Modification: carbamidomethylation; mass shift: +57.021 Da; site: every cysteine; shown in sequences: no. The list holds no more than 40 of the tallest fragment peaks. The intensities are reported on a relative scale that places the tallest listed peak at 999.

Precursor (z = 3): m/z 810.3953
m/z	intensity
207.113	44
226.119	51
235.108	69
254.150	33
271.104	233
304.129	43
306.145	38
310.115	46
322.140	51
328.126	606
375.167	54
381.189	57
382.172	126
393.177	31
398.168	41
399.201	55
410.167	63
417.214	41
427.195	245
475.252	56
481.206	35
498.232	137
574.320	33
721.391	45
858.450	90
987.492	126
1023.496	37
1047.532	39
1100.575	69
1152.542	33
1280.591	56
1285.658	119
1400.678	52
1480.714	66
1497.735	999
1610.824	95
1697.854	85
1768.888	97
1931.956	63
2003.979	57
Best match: (fo)-GANGVAYASLPDNAIEHFVEQAK (85%)
Modifications: formylation on the N-terminus; Mass error: -0.8 ppm; Source protein: Pyruvate carboxylase (SMACR_05967, A0A8S8ZUM7); Position in protein: 618-640; Taxon: Sordaria macrospora; Measured neutral mass: 2428.164 Da
Fragment assignments:
| m/z | ion |
|---|---|
| 207.113 | AY-CO internal |
| 235.108 | AY internal |
| 271.104 | b3 |
| 304.129 | YAS-H2O internal |
| 306.145 | AYA internal |
| 310.115 | b4-H2O |
| 322.140 | YAS internal |
| 328.126 | b4 |
| 393.177 | AYAS internal |
| 398.168 | PDNA internal |
| 399.201 | a5 |
| 410.167 | b5-NH3 |
| 427.195 | b5 |
| 475.252 | y4 |
| 481.206 | b6-NH3 |
| 498.232 | b6 |
| 574.320 | y5 |
| 721.391 | y6 |
| 858.450 | y7 |
| 987.492 | y8 |
| 1100.575 | y9 |
| 1285.658 | y11 |
| 1400.678 | y12 |
| 1480.714 | y13-NH3 |
| 1497.735 | y13 |
| 1610.824 | y14 |
| 1697.854 | y15 |
| 1768.888 | y16 |
| 1931.956 | y17 |

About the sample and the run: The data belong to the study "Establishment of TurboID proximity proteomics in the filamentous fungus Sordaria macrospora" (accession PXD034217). The sample was taken from Sordaria macrospora. Sample details: material: mycelium; medium: Sordaria Westergaard's medium with 50 nM biotin and 40 mg/L arginine; time: 4 days growth; treatment: biotin boost 10 µM, 30 min; extract: biotin affinity purification (Strep-Tactin). The protease used was trypsin. Acquired on Q Exactive HF. Note that fragments of known charge are reported as if singly charged.